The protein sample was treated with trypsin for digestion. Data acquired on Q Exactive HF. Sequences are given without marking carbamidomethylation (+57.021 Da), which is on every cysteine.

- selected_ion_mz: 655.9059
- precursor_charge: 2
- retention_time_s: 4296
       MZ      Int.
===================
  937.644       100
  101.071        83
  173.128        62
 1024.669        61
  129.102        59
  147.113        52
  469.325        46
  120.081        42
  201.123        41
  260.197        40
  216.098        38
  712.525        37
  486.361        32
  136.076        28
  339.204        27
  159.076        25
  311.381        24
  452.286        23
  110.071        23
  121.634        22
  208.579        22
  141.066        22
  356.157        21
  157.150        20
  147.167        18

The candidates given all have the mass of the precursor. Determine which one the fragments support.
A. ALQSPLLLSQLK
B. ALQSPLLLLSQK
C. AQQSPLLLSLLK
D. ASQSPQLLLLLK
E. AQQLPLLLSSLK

Pick D, ASQSPQLLLLLK.

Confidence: confident, 99%
Identified fragments:
y1 147.11
y2 260.20
y4 486.36
y6 712.53
y8 937.64
y8 2+ 469.33
y9 1024.67
b2 159.08
y1-H2O 129.10
b2-H2O 141.07
b4-H2O 356.16
int. SQ 216.10
int. PQL 339.20
int. PQLL 452.29
immonium Q 101.07